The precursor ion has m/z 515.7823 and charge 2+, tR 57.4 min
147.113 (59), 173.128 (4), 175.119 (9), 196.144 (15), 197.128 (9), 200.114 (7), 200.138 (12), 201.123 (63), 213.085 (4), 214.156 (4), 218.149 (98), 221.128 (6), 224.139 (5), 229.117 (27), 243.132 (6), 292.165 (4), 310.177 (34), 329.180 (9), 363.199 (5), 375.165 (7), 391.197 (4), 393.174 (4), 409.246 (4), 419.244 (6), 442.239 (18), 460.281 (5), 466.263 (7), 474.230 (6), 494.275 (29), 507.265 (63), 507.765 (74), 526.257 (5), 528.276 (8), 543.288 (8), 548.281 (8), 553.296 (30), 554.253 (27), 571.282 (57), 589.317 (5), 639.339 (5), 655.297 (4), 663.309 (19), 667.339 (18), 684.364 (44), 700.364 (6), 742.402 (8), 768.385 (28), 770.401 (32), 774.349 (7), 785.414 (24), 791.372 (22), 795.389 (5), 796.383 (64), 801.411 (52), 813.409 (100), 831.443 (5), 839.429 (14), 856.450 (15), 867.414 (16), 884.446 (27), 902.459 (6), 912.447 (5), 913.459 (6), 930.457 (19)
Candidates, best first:
  [Carbamyl]-RLEELEAK [0.90]
Mods: carbamylation on the N-terminus
Calculated monoisotopic mass: 1029.5455 Da
Mass error: +4.4 ppm
Share of listed intensity explained: 63%
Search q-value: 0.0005
Measured neutral mass: 1029.550 Da
Ion assignments:
  147.113 y1
  218.149 y2
  589.317 y5
  831.443 y7
  200.114 b1
  442.239 b3
  571.282 b4
  684.364 b5
  813.409 b6
  884.446 b7
  200.138 y2-H2O
  201.123 y2-NH3
  329.180 y3-H2O
  554.253 b4-NH3
  667.339 b5-NH3
  796.383 b6-NH3
  867.414 b7-NH3
  543.288 a4
  785.414 a6
  856.450 a7
  507.265 precursor-NH3++
  243.132 int(LE)
  507.765 precursor-NH3++ iso1

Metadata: The sample was prepared from Rattus norvegicus. Sample details: material: beta cell line (insulinoma cells); extract: anti-FLAG co-immunoprecipitate, on-bead tryptic digest. The proteins underwent trypsin digestion. Instrument = Q Exactive; fragmentation = HCD.